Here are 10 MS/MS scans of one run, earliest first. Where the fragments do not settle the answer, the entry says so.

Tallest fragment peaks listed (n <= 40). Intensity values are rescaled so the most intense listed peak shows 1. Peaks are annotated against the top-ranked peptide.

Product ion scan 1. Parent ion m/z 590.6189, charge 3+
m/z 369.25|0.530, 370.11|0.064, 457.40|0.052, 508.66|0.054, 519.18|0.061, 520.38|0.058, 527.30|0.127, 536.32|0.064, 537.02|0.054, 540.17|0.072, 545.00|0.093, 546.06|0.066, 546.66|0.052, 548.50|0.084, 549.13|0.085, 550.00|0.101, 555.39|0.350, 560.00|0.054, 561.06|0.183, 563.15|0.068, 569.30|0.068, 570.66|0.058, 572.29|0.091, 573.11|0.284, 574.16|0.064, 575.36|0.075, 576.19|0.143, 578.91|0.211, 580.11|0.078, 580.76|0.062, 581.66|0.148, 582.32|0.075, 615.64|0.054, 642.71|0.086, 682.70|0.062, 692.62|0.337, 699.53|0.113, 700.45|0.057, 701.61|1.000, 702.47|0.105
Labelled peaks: 369.25 [y3], 642.71 [y6], 699.53 [y7], 701.61 [b13++], 692.62 [b13-H2O++], 370.11 [y3 13C], 700.45 [y7 13C]
Call: (cam)-RPKEEDTSAGTGDPPR (outside chance); or RPK(cam)EEDTSAGTGDPPR (outside chance); or RPKE(cam)EDTSAGTGDPPR (outside chance); or RPKEE(cam)DTSAGTGDPPR (outside chance)
The doubt is over which residue is modified.
Precursor neutral mass: 1768.835 Da

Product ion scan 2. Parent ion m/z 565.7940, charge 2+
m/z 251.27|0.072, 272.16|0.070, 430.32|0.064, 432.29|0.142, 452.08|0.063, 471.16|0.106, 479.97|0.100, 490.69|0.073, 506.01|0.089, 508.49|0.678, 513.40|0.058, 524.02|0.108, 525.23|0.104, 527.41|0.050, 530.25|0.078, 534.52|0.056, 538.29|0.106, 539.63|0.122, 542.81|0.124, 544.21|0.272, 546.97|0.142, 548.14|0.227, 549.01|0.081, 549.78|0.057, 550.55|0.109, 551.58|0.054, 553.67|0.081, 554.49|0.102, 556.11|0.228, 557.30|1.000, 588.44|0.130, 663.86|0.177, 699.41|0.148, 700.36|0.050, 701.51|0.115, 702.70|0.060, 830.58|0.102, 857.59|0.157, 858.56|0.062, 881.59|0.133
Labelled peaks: 432.29 [y4], 588.44 [y5], 701.51 [y6], 830.58 [y7], 479.97 [y8++], 508.49 [y9++], 430.32 [b4], 699.41 [b6], 700.36 [b6 13C], 702.70 [y6 13C]
Call: N(deam)GQEIRPSTK (secure)
Calculated mass: 1129.5728 Da; Precursor error: +0.6 ppm; Explained intensity: 28%; Precursor neutral mass: 1129.573 Da

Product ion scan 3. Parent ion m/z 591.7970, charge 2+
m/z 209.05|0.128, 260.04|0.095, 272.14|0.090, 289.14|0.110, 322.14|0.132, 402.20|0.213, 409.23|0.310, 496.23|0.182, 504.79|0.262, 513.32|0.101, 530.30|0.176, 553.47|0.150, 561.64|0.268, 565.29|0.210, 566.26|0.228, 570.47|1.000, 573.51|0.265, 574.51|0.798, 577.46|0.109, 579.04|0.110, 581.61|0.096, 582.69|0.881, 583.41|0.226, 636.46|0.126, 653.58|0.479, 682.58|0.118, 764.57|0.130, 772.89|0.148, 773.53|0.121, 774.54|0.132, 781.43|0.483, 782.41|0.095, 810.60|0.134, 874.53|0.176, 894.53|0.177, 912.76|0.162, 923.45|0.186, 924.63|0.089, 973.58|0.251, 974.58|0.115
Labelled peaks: 322.14 [y2], 409.23 [y3], 566.26 [y4], 653.58 [y5], 781.43 [y6], 894.53 [y7], 289.14 [b3], 402.20 [b4], 530.30 [b5], 774.54 [b7], 272.14 [b3-NH3], 513.32 [b5-NH3], 504.79 [y8++ or b9++], 582.69 [p-H2O++], 782.41 [y6 13C]
Call: SSNLQSR(cit)SFR (probable)
Calculated mass: 1181.5789 Da; Precursor error: +0.5 ppm; Explained intensity: 42%; Precursor neutral mass: 1181.579 Da

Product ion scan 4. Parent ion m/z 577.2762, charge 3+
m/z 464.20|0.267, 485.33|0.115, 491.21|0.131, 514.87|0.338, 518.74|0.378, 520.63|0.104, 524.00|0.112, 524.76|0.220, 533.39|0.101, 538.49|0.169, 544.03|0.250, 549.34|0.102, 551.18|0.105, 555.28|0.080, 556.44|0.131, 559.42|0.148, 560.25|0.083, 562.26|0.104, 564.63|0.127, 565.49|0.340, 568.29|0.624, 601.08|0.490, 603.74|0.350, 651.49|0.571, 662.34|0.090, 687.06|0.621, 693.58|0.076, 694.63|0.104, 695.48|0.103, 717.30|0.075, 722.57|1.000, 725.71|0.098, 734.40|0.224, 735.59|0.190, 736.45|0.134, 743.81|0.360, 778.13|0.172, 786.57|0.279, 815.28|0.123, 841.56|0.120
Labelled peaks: 549.34 [y9++], 651.49 [y11++], 687.06 [y12++], 722.57 [y13++], 786.57 [y14++]
Call: TGQAAGFSYTDANK(cam)NK (outside chance); or TGQAAGFSYTD(cam)ANKNK (outside chance)
The doubt is over which residue is modified.
Precursor neutral mass: 1728.807 Da

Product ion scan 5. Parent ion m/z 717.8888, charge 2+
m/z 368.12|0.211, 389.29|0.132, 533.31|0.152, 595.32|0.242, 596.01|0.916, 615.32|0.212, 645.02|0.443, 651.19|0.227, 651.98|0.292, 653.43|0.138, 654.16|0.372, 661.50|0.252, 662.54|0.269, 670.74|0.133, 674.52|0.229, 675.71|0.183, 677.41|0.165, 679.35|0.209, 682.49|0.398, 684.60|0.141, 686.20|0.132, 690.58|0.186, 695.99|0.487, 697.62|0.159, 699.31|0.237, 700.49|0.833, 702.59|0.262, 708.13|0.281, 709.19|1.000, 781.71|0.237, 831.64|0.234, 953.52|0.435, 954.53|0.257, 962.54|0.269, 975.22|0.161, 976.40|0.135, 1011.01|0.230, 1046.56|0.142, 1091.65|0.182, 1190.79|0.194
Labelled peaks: 389.29 [y3], 702.59 [y5], 831.64 [y6], 962.54 [y7], 1091.65 [y8], 1190.79 [y9], 596.01 [y9++], 661.50 [y10++], 1046.56 [b8], 645.02 [b10++], 684.60 [y5-H2O], 709.19 [p-H2O++]
Call: LMVEMEK(cam)KLEK (outside chance); or LMVEMEKK(cam)LEK (outside chance)
The doubt is over which residue is modified.
Precursor neutral mass: 1433.763 Da

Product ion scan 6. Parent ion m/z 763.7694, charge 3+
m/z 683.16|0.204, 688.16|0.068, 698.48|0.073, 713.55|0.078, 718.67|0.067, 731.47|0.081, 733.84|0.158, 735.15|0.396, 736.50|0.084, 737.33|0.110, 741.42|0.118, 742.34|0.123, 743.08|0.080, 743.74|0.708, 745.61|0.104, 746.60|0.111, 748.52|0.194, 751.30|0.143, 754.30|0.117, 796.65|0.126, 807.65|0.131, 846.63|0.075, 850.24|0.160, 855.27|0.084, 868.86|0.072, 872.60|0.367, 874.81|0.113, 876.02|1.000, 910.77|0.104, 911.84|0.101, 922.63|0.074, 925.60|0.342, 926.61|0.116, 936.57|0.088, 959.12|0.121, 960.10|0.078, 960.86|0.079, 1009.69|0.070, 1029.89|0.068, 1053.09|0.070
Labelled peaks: 925.60 [y9], 796.65 [y16++], 910.77 [y18++], 698.48 [b6], 683.16 [b13++], 731.47 [b14++], 922.63 [b18++], 1029.89 [b20++], 926.61 [y9 13C]
Call: GQK(cam)VLDSGAPIKIPVGPETLGR (outside chance); or (cam)-GQKVLDSGAPIKIPVGPETLGR (outside chance)
The doubt is over which residue is modified.
Precursor neutral mass: 2288.286 Da

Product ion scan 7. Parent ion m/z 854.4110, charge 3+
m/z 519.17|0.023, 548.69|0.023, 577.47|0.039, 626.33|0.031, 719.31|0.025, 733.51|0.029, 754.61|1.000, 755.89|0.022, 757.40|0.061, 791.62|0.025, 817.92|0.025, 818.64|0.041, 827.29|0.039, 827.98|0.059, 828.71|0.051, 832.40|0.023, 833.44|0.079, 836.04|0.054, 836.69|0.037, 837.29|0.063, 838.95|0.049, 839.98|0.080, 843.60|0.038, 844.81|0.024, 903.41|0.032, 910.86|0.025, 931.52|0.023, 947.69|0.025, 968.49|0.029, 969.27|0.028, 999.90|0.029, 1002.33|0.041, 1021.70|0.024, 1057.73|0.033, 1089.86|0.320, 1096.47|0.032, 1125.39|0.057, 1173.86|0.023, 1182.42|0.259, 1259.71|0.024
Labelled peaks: 1096.47 [y9], 910.86 [y15++], 1089.86 [y18++], 1182.42 [y20++], 733.51 [b13++], 931.52 [b17++]
Call: VVNAPIFH(cam)VNSDDPEAVMYVC(cam)K (outside chance); or VVNAPIFHVNSDD(cam)PEAVMYVC(cam)K (outside chance); or VVNAPIFHVNSD(cam)DPEAVMYVC(cam)K (outside chance); or VVNAPIFHVNSDDPEAVMYVC(cam)K(cam) (outside chance)
The doubt is over which residue is modified.
Precursor neutral mass: 2560.211 Da

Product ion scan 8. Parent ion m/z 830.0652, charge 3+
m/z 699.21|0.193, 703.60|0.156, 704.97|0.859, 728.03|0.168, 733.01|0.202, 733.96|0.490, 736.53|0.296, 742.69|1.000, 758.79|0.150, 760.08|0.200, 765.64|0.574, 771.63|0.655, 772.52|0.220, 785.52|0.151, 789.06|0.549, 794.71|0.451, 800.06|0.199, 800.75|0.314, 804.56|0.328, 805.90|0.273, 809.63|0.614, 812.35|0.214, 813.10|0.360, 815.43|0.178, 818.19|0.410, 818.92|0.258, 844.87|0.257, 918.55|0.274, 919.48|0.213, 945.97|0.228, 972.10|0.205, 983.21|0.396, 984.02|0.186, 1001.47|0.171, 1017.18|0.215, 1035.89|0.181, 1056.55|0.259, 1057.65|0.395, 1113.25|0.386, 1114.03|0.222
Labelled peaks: 1001.47 [b9], 758.79 [b13++], 809.63 [b14++], 844.87 [b15++], 918.55 [b16++], 983.21 [b17++], 1056.55 [b18++], 1113.25 [b19++], 771.63 [b20+++]
Call: M(ox)D(-h2o)LTAKELTEEKETAFEFLSSA (outside chance)
Precursor neutral mass: 2487.174 Da

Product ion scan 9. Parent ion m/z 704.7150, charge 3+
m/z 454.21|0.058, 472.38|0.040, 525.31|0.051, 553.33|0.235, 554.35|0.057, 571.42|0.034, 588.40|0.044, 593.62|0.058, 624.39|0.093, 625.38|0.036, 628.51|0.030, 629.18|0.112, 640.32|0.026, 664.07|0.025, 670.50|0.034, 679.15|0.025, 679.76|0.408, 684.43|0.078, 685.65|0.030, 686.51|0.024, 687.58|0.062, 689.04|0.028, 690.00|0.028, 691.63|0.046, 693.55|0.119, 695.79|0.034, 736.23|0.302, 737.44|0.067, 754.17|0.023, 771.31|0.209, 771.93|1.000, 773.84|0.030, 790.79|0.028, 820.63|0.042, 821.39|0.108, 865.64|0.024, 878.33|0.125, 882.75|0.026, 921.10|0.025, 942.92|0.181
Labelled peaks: 588.40 [y6], 629.18 [y12++], 679.76 [y13++], 736.23 [y14++], 771.93 [y15++], 821.39 [y16++], 878.33 [y17++], 942.92 [y18++], 454.21 [b4-H2O], 553.33 [b5-H2O], 624.39 [b6-H2O], 554.35 [b5-H2O 13C]
Call: EVENVAITALEGLK(cam)GDLAGR (uncertain); or EVENVAITALEGLKGD(cam)LAGR (outside chance); or EVENVAITALE(cam)GLKGDLAGR (outside chance)
The doubt is over which residue is modified.
Precursor neutral mass: 2111.123 Da

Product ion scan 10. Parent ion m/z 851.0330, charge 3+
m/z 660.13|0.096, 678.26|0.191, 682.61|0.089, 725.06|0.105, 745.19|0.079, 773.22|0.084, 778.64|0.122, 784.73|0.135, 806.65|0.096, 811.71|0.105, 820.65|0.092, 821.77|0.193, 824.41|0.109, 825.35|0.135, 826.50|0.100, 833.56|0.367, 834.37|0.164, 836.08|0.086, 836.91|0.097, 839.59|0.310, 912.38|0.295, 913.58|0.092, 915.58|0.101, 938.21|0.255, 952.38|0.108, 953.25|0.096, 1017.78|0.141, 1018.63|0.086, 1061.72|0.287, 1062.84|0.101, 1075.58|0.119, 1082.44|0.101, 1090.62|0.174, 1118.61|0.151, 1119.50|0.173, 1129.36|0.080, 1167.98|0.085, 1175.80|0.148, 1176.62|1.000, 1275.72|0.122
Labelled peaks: 678.26 [y5], 825.35 [y6], 912.38 [y7], 1075.58 [y8], 1118.61 [y18++], 1129.36 [b10], 682.61 [b12++], 820.65 [b14++], 1017.78 [b17++]
Call: SLDDSC(cam)SQLTSFLYSFC(cam)QQSR plus a sodium ion in place of a proton (+21.982 Da), site not determined (uncertain)
Precursor neutral mass: 2550.077 Da

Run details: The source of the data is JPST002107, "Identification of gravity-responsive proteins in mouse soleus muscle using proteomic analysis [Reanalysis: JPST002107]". Derived from Mus musculus. Proteomic study of mouse soleus muscle under altered gravity (spaceflight, hypergravity and hindlimb unloading) to find gravity-responsive proteins linked to muscle and bone loss. Muscles from male C57BL/6J mice were analysed against matched controls, and soluble and insoluble protein fractions appear to have been measured separately. Experimental condition: strain: C57BL/6J; material: soleus muscle; treatment: hypergravity. Protease: trypsin. Instrument = LTQ Orbitrap Elite. Expect fragment mass errors of up to 0.5 m/z.